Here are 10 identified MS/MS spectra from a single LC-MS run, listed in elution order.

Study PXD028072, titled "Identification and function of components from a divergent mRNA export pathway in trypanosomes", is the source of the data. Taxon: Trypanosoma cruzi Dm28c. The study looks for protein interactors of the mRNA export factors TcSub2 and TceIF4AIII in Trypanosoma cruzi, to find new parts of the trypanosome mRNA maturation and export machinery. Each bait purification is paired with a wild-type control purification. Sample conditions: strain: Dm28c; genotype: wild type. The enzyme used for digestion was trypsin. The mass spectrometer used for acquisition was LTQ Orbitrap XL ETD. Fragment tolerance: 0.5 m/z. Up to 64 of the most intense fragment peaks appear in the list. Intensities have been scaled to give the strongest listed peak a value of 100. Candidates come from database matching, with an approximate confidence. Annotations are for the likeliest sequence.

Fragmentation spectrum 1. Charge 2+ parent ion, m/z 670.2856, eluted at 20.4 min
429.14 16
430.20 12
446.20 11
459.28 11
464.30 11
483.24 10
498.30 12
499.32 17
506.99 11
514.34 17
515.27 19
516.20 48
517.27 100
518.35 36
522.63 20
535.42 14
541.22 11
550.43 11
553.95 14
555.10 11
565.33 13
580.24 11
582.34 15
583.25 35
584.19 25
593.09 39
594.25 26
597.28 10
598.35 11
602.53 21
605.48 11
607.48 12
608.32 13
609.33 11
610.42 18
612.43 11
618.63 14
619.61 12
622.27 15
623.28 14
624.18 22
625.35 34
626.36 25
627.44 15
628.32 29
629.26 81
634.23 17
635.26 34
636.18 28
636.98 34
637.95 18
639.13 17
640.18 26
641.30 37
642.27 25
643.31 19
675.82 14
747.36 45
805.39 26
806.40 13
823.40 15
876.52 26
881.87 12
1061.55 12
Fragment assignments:
ion	m/z
y5	517.27
y7	747.36
y8	876.52
y10	1061.55
b4	464.30
b5	593.09
b7	823.40
b4-H2O	446.20
b7-H2O	805.39
a5	565.33
y5 13C	518.35
b7-H2O 13C	806.40
Peptide call: YDGQETEPTDGK [90%]
Cleavages seen: 4 of 11
Protein's organism: Trypanosoma cruzi

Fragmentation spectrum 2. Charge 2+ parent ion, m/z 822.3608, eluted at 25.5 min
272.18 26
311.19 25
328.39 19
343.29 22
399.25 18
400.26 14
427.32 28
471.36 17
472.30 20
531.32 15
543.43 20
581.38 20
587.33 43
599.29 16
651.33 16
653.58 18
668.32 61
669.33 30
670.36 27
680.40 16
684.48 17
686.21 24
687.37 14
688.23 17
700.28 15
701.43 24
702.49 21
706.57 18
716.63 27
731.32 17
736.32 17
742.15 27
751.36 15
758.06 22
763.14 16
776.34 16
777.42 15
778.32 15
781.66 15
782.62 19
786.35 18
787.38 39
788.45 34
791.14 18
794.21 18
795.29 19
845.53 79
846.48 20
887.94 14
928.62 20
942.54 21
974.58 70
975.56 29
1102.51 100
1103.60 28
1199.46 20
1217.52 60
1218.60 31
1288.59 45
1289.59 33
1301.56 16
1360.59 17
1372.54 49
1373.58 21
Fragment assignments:
ion	m/z
y2	272.18
y3	343.29
y4	472.30
y5	587.33
y7	845.53
y8	974.58
y10	1102.51
y11	1217.52
y12	1288.59
y13++	680.40
y15++	751.36
b6	427.32
b8	599.29
b14	1301.56
b15	1372.54
b8-H2O	581.38
a6	399.25
y7 13C	846.48
y8 13C	975.56
y10 13C	1103.60
y11 13C	1218.60
y12 13C	1289.59
b15 13C	1373.58
Peptide call: AAAAAADGAEEEDEAPR [99%]
Cleavages seen: 12 of 16

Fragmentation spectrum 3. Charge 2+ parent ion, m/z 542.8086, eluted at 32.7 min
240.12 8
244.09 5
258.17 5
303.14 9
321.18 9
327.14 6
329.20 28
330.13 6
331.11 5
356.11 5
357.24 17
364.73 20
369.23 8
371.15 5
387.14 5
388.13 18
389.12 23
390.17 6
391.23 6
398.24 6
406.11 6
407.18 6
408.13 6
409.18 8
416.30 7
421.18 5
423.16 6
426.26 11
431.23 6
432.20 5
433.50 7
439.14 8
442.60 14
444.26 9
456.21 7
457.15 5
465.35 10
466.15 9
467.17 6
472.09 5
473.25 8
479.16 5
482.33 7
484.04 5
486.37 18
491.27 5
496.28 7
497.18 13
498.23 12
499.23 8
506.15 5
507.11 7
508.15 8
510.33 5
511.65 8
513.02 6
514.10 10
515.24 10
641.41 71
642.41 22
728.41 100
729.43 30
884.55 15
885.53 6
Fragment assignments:
ion	m/z
y2	303.14
y3	431.23
y5	641.41
y5++	321.18
y6	728.41
y6++	364.73
y8	884.55
y9++	486.37
b3	258.17
b4	357.24
b5	444.26
b3-H2O	240.12
b5-H2O	426.26
a4	329.20
a5	416.30
y5 13C	642.41
y6 13C	729.43
y8 13C	885.53
Peptide call: LSGVSPLQQR [99%]
Cleavages seen: 7 of 9
Protein's organism: Trypanosoma cruzi

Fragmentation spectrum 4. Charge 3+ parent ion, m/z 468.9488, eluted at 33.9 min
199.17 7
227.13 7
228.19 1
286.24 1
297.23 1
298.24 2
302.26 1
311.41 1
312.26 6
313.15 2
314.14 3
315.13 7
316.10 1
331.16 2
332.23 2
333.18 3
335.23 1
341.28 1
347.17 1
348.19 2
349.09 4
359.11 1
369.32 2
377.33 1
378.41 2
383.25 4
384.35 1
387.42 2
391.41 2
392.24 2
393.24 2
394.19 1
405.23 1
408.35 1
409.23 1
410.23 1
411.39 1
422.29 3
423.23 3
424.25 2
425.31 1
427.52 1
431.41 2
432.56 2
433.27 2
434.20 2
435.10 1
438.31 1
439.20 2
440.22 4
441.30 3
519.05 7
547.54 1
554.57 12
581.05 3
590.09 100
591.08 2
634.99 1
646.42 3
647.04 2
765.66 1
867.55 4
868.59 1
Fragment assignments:
ion	m/z
y2	312.26
y6++	383.25
y9++	519.05
y10++	554.57
y11++	590.09
y12++	646.42
b2	227.13
a2	199.17
Peptide call: LLAASAIPIKDHR [99%]
Cleavages seen: 6 of 12
Protein's organism: Trypanosoma cruzi

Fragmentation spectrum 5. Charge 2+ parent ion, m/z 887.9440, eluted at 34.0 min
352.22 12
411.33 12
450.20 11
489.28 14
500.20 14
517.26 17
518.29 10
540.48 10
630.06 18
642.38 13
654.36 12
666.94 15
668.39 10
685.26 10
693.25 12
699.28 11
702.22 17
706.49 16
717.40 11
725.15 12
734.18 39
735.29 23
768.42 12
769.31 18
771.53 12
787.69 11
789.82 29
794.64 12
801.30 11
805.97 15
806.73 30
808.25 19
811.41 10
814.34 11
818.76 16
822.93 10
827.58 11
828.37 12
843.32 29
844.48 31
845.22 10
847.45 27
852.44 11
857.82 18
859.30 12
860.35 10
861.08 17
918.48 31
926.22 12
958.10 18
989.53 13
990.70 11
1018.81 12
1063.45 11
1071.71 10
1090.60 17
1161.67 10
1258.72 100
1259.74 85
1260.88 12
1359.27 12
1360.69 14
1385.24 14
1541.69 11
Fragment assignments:
ion	m/z
y9	918.48
y10	989.53
y11	1090.60
y12	1161.67
y13	1258.72
y13++	630.06
b5	517.26
b7	685.26
b16	1541.69
b5-NH3	500.20
b7-NH3	668.39
b8-H2O	768.42
b8-NH3	769.31
y5 or a5	489.28
y13 13C	1259.74
Peptide call: TDAQTPATAQETAAIASK [90%]
Cleavages seen: 6 of 17
Protein's organism: Trypanosoma cruzi

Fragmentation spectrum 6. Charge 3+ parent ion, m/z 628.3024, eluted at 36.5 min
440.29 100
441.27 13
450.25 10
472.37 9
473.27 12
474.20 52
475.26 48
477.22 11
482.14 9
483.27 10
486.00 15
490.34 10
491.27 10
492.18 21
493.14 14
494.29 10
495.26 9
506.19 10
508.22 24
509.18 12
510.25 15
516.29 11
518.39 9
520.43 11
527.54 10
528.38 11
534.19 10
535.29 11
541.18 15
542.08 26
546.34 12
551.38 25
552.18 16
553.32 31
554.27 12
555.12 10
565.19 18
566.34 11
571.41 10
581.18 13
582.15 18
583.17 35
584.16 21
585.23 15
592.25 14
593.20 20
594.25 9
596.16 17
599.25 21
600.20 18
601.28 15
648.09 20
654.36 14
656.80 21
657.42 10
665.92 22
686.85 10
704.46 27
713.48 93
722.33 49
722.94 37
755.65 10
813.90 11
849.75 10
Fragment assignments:
ion	m/z
y4	440.29
y5	553.32
y6	654.36
b10++	483.27
b14++	722.33
b10-H2O++	474.20
b14-H2O++	713.48
b13++ or y12-H2O++	665.92
y4 13C	441.27
y5 13C	554.27
Peptide call: SHAPAADEADYTTIPAPR [90%]
Cleavages seen: 4 of 17
Protein's organism: Trypanosoma cruzi

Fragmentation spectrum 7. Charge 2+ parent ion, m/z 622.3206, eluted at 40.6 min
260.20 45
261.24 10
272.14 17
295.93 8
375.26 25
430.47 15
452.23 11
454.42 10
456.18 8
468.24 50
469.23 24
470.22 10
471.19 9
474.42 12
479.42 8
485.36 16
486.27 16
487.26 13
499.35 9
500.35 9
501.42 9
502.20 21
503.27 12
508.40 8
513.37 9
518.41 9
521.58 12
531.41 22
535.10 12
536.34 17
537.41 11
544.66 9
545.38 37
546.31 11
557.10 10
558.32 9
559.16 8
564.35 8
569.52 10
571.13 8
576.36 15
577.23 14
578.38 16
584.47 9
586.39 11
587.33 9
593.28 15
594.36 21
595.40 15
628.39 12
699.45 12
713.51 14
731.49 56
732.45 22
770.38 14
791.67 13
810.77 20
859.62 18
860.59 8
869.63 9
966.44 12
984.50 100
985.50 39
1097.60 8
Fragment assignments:
ion	m/z
y2	260.20
y3	375.26
y4	474.42
y5	545.38
y7	731.49
y8	859.62
y8++	430.47
b2	272.14
b4	513.37
b5	628.39
b6	699.45
b7	770.38
b9	984.50
b10	1097.60
b9-H2O	966.44
a4	485.36
y5 13C	546.31
y7 13C	732.45
y8 13C	860.59
b9 13C	985.50
Peptide call: (-17.03)-QC(+57.02)IKDAAVDLK [99%]
Cleavages seen: 9 of 10

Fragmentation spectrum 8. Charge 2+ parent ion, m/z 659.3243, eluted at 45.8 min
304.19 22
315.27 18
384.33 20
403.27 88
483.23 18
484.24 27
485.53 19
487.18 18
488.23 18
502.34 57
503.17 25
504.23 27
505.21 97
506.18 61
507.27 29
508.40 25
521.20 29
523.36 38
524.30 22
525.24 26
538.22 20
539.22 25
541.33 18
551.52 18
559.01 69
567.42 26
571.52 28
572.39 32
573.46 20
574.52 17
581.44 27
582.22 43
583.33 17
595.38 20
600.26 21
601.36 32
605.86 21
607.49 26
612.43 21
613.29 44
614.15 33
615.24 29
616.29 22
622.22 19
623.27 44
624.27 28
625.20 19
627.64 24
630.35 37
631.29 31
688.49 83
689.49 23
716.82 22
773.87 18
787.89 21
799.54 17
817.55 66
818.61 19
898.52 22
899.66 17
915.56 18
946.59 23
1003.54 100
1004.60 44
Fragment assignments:
ion	m/z
y2	304.19
y3	403.27
y4	502.34
y5	688.49
y6	817.55
y7	946.59
y8	1003.54
y9++	559.01
b3	315.27
b6	630.35
b8	915.56
b5-H2O	483.23
b5-NH3	484.24
b6-NH3	613.29
y4 13C	503.17
y5 13C	689.49
y6 13C	818.61
y8 13C	1004.60
Peptide call: SNLGEEWVVER [99%]
Cleavages seen: 8 of 10

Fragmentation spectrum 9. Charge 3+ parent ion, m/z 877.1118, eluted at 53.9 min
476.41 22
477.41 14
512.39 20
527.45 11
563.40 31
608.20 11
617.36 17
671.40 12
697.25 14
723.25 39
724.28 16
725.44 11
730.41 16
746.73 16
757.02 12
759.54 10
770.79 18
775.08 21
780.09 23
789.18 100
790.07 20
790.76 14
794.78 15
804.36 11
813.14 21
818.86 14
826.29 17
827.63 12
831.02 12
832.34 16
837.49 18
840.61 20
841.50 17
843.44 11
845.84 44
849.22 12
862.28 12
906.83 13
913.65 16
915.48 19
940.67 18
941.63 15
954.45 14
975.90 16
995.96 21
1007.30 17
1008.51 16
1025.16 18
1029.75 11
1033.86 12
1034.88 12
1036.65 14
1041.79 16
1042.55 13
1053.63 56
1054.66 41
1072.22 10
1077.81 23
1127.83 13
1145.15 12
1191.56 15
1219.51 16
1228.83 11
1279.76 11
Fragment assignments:
ion	m/z
y4	476.41
y5	563.40
y14++	789.18
y15++	845.84
b5	512.39
b9	940.67
b10	1053.63
b12	1279.76
b20++	1077.81
b10-NH3	1036.65
b10 13C	1054.66
Peptide call: LVEAVQQTALPESEVDEEVSTTVR [90%]
Cleavages seen: 6 of 23
Protein's organism: Trypanosoma cruzi

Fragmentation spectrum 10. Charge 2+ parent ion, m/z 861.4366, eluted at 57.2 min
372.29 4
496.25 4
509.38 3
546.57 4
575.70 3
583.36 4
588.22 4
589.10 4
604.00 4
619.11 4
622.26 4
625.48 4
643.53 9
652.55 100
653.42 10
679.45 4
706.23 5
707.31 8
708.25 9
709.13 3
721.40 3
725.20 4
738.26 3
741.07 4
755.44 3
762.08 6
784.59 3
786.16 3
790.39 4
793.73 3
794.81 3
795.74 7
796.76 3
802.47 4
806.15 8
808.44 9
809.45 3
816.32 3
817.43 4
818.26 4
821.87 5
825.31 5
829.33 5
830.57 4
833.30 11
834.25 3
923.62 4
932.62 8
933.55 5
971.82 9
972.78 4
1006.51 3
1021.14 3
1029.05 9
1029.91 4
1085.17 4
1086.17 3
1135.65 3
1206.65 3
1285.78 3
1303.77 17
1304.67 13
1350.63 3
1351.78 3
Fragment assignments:
ion	m/z
y3	372.29
y4	509.38
y6	679.45
y7	808.44
y8	923.62
y10	1206.65
y11	1303.77
y11++	652.55
y14++	806.15
b12	1350.63
y7-H2O	790.39
y11-H2O	1285.78
y11-H2O++	643.53
y7 13C	809.45
y11 13C	1304.67
b12 13C	1351.78
Peptide call: (-17.03)-QPPLPPWDEGLHPQK [99%]
Cleavages seen: 8 of 14
Protein's organism: Trypanosoma cruzi